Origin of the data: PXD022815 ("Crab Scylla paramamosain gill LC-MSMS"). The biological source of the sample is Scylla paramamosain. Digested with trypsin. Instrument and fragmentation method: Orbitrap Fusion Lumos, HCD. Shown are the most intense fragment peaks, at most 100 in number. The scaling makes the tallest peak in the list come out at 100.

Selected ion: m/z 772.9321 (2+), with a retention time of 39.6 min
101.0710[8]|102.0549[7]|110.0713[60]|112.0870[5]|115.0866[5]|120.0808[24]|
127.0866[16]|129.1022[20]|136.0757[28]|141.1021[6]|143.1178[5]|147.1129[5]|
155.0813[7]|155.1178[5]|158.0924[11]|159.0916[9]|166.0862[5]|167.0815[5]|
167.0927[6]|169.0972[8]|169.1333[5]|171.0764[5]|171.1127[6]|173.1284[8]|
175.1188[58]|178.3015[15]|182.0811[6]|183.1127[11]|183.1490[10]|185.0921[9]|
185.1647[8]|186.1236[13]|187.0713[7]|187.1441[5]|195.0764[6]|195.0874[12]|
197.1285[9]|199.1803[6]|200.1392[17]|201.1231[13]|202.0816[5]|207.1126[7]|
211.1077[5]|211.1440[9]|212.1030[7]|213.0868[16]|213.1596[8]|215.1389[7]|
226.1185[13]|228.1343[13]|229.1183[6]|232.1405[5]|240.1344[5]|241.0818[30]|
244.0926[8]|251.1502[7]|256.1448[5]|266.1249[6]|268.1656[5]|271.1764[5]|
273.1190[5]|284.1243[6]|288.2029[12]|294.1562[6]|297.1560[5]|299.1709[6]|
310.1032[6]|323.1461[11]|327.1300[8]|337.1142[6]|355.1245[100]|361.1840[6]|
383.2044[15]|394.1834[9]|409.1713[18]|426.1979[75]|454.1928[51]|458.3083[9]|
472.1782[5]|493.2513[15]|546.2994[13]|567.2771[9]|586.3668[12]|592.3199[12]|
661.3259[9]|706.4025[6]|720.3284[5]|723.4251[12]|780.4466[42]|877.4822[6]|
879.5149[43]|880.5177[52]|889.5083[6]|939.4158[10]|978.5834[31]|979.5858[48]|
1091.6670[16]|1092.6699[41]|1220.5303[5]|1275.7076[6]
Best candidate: [Gln->pyro-Glu]-QENVLVVGHQAVLR - confident, 99%
PTMs: cyclisation to pyroglutamate on the N-terminus
Formula: C68H113N21O20
Calculated mass: 1543.8471 Da
Bonds covered: 11 of 13
Source protein: 6-phosphofructo-2-kinase domain-containing protein (O3P69_005362, A0AAW0UBQ6)
Organism: Scylla paramamosain
Observed mass: 1543.850 Da
Order taken from the database: Q1-E2, A11-V12
Assignments:
101.07  imm Q
102.05  imm E
110.07  imm H
112.09  imm R-NH3
158.09  y1-NH3
175.12  y1
213.09  a2
241.08  b2
271.18  y2-NH3
288.20  y2
294.16  internal-VGH
299.17  internal-QAV
323.15  internal-GHQ
327.13  a3
337.11  b3-H2O
355.12  b3
394.18  internal-GHQA
426.20  a4
454.19  b4
458.31  y4
567.28  b5
586.37  y5
706.40  y6-NH3
723.43  y6
780.45  y7
879.51  y8
978.58  y9
1091.67  y10